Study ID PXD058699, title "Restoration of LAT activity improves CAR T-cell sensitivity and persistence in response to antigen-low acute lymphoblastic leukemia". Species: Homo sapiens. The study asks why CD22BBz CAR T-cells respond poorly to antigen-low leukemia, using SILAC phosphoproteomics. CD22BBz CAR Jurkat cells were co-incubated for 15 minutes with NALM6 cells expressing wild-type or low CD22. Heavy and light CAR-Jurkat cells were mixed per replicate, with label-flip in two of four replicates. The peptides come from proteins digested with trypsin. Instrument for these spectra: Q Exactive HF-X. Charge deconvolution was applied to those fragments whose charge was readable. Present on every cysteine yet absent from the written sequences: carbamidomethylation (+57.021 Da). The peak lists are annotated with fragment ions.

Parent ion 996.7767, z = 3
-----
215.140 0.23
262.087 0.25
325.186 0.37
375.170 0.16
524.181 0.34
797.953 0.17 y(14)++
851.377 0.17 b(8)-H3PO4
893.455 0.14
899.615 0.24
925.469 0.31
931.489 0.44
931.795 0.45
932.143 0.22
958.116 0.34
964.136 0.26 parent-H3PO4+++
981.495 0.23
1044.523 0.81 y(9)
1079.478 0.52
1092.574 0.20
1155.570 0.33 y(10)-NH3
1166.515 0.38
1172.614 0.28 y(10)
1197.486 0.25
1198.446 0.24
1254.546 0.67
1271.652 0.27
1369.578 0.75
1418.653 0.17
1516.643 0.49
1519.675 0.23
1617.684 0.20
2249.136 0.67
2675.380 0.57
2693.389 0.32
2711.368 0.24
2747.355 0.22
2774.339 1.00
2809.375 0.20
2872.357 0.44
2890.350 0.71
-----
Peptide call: RTGSDHT[Phospho]NPT[Phospho]S[Phospho]PLLVKPSDLLEENK (0.25); alternatively RTGS[Phospho]DHTNPT[Phospho]S[Phospho]PLLVKPSDLLEENK (0.10)
Too few site-determining ions to place the modification firmly.
Precursor neutral mass: 2987.308 Da